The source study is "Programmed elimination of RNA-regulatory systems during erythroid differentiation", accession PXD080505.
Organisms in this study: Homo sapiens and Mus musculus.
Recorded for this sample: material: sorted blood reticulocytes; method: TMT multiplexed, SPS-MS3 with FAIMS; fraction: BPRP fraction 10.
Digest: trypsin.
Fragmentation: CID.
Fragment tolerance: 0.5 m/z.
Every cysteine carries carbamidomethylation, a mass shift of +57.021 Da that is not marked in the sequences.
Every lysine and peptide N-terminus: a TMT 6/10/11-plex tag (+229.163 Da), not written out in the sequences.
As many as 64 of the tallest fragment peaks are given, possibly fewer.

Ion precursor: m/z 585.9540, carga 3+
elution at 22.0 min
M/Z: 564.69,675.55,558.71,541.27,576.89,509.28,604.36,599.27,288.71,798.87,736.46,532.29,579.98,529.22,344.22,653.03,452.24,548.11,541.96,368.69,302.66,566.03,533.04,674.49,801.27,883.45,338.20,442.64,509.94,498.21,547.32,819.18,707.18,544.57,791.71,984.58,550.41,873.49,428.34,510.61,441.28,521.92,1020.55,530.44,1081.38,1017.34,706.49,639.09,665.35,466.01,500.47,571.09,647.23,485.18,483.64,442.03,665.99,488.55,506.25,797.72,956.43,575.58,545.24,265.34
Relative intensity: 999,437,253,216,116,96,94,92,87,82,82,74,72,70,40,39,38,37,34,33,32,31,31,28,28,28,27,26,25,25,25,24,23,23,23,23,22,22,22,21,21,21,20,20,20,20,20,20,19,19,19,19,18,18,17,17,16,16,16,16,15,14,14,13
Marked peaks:
m/z 338.20: y2
m/z 452.24: y3
m/z 599.27: y4
m/z 736.46: y5
m/z 368.69: y5^2+
m/z 883.45: y6
m/z 984.58: y7
m/z 541.27: y8^2+
m/z 576.89: y9^2+
m/z 344.22: b1
m/z 441.28: b2
m/z 604.36: b3
m/z 675.55: b4
m/z 873.49: b6
m/z 1020.55: b7
m/z 653.03: b9^2+
Proposed peptide: NPYAPTM[Oxidation]HFNYR 99%
Modified residues: oxidation on M7
Calculated monoisotopic mass: 1754.8402 Da
Error: +0.0 ppm
Matched intensity: 34%
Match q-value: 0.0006
Precursor neutral mass: 1754.840 Da